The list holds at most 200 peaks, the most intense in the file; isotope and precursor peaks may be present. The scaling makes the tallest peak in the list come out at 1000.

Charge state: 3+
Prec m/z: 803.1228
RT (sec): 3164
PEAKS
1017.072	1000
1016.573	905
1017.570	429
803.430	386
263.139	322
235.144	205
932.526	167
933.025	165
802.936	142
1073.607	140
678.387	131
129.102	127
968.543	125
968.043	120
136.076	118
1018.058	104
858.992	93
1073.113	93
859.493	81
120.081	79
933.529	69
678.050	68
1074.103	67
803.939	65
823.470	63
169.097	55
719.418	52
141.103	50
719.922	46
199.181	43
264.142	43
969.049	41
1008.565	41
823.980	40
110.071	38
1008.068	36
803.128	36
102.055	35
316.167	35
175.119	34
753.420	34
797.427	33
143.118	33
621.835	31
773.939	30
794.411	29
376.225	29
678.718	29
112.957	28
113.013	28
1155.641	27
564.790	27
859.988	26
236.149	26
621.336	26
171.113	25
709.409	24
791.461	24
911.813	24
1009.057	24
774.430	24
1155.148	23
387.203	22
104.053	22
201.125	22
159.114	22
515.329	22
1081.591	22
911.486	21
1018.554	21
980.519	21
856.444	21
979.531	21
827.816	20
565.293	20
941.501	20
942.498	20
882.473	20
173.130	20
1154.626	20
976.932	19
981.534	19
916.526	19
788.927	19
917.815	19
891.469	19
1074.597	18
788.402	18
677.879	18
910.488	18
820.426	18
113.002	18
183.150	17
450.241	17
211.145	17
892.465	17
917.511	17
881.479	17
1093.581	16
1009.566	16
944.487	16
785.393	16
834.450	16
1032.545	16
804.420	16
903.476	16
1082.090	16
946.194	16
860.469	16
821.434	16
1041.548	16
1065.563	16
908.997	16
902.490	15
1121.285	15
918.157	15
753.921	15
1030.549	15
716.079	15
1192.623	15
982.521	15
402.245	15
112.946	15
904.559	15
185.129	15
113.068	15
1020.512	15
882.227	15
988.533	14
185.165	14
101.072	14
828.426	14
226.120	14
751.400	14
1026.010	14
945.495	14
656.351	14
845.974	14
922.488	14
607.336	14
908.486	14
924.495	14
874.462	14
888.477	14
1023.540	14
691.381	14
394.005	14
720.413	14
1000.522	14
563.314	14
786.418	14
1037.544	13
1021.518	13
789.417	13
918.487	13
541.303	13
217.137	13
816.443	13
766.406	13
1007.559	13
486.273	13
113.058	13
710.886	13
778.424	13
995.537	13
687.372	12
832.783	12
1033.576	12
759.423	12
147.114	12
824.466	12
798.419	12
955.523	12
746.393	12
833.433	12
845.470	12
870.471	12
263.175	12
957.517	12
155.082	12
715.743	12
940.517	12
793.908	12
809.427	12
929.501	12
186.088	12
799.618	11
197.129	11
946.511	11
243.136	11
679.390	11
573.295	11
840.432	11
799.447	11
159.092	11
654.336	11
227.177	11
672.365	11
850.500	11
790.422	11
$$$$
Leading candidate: VYIPAFAVERTQQLLYLLNR
Reliability: 99%
Close rivals: none in contention
Modified residues: none
Elemental formula: C113H179N29O29
Precursor error: +1.8 ppm
Backbone bonds with an ion: 13 of 19
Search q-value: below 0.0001
Residues the ladder does not order: V1-Y2, R10-Q13, L18-N19
Peak labels: 101.07 is imm. Q | 102.06 is imm. E | 120.08 is imm. F | 136.08 is imm. Y | 141.10 is internal-PA-CO | 143.12 is internal-AV-CO | 169.10 is internal-PA | 171.11 is internal-AV | 175.12 is y1 | 183.15 is internal-IP-CO | 199.18 is internal-LL-CO | 211.15 is internal-IP | 227.18 is internal-LL | 235.14 is a2 | 236.15 is a2 isotope | 263.14 is b2 | 264.14 is b2 isotope | 316.17 is internal-PAF | 376.23 is b3 | 387.20 is internal-PAFA | 402.25 is y3 | 486.27 is internal-PAFAV | 515.33 is y4 | 678.05 is y17 3+ | 678.39 is y5 | 679.39 is y5 isotope | 691.38 is b6 | 709.41 is y11 2+ | 715.74 is y18 3+ | 716.08 is y18 3+ isotope | 773.94 is y12 2+ | 823.47 is y13 2+ | 858.99 is y14 2+ | 859.49 is y14 2+ isotope | 859.99 is y14 2+ 2nd isotope | 904.56 is y7 | 932.53 is y15 2+ | 933.03 is y15 2+ isotope | 933.53 is y15 2+ 2nd isotope | 968.04 is y16 2+ | 968.54 is y16 2+ isotope | 969.05 is y16 2+ 2nd isotope | 1007.56 is y17-H2O 2+ | 1008.07 is y17-NH3 2+ | 1008.57 is y17-NH3 2+ isotope | 1016.57 is y17 2+ | 1017.07 is y17 2+ isotope | 1017.57 is y17 2+ 2nd isotope | 1073.11 is y18 2+ | 1073.61 is y18 2+ isotope | 1074.10 is y18 2+ 2nd isotope | 1074.60 is y18 2+ 3rd isotope

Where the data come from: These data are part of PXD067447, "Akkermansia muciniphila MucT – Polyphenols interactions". Species: Akkermansia muciniphila ATCC BAA-835. The sample was digested using trypsin. The peptide ions were fragmented by HCD; the mass spectrometer was Orbitrap Exploris 480.